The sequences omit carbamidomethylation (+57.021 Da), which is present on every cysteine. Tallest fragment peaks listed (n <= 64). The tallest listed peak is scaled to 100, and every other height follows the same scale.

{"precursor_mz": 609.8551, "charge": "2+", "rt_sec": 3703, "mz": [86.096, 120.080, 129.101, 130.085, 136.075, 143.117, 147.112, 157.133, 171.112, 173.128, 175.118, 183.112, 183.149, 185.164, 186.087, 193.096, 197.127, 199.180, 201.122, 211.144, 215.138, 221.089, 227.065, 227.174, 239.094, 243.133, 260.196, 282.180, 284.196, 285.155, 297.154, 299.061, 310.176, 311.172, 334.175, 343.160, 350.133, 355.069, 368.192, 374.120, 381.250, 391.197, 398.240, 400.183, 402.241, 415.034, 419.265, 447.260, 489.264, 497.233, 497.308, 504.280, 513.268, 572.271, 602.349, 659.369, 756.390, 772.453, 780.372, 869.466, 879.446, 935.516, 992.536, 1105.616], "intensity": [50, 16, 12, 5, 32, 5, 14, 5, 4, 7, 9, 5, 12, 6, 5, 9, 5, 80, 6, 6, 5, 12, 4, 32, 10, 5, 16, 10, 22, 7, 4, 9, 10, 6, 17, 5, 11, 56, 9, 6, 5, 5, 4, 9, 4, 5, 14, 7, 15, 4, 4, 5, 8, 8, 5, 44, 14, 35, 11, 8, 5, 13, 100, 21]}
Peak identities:
147.11	y1
260.20	y2
489.26	y4
602.35	y5
659.37	y6
772.45	y7
935.52	y8
992.54	y9
1105.62	y10
227.17	b2
284.20	b3
447.26	b4
129.10	y1-H2O
130.09	y1-NH3
199.18	a2
419.27	a4
143.12	LG-CO internal
171.11	LG internal
285.16	GIN internal
334.18	LGY internal
343.16	IND internal
391.20	GYLG internal
398.24	LGIN internal
400.18	GIND internal
86.10	imm L/I
136.08	imm Y
First choice: ILGYLGINDIK
Conf.: almost certain
Matched intensity: 63%
Measured neutral mass: 1217.696 Da

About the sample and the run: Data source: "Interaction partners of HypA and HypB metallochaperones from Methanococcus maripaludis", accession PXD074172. Species of origin: Methanococcus maripaludis. Sample details: material: Strep-Tactin affinity-purified protein complexes. For digestion, trypsin was used. The mass spectrometer was Orbitrap Fusion Lumos.